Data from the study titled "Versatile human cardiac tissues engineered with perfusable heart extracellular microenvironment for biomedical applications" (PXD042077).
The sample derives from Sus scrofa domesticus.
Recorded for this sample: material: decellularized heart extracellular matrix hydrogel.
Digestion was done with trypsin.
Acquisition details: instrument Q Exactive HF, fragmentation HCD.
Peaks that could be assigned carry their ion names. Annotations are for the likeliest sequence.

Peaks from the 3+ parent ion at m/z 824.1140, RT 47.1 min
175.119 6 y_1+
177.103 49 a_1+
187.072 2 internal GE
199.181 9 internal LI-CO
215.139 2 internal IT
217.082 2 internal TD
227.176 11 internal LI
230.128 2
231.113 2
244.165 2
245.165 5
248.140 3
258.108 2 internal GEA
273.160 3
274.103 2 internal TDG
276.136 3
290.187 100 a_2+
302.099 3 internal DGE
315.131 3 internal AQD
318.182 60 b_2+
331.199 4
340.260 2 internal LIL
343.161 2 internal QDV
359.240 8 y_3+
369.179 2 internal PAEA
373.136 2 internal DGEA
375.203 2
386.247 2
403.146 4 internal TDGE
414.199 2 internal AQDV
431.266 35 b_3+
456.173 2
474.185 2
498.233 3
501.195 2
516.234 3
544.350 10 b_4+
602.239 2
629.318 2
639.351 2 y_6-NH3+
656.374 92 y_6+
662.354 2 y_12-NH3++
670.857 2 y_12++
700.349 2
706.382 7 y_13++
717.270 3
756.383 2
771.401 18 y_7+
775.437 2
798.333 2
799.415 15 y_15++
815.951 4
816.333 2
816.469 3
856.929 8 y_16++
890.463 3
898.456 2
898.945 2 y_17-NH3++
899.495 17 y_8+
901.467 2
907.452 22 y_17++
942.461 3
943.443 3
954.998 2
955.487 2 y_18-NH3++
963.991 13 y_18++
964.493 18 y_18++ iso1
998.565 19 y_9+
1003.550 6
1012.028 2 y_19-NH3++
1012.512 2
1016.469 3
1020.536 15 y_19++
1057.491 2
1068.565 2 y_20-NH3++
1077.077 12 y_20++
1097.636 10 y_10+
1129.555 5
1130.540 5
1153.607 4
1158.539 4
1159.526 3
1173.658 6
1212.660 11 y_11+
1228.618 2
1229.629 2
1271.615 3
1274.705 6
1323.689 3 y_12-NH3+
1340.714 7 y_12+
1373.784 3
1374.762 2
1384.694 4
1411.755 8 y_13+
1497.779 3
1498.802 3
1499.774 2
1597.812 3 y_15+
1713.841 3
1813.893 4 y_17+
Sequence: (+57.02)-FLILITDGEAQDVVKDPAEALR
Certainty: 70%